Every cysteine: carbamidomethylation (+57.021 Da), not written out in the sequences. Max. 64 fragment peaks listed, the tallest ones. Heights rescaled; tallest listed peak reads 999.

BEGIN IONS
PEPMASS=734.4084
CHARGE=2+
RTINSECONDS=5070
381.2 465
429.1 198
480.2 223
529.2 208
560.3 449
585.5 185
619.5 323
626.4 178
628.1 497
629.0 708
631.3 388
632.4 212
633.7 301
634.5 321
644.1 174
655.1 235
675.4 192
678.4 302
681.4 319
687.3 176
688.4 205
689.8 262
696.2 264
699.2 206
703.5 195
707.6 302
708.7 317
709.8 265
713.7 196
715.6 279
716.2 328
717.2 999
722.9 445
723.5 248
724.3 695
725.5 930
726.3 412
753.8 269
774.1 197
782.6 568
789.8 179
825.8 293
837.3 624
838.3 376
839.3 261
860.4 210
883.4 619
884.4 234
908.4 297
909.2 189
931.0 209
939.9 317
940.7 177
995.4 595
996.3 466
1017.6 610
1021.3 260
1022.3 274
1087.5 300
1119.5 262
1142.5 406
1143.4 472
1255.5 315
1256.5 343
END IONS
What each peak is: y3 (381.2) | y4 (480.2) | b5 (560.3) | b6 (631.3) | b6 isotope (632.4) | y6 (724.3) | prec-H2O++ (725.5) | y7 (837.3) | y7 isotope (838.3) | y8 (908.4) | y8 isotope (909.2) | y9 (995.4) | y9 isotope (996.3) | b10 (1087.5) | y10 (1142.5) | y11 (1255.5)
Best match: LVIFSAIDEVFSK - 99%
Modified residues: none; Monoisotopic mass: 1466.8021 Da; Backbone bonds with an ion: 8 of 12; Measured neutral mass: 1466.802 Da; Residues whose order the peaks leave open: L1-V2, D8-E9, F11-K13

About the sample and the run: The protein sample was treated with trypsin for digestion. Frag. method: CID. MS2 resolution: low (0.5 m/z tolerance).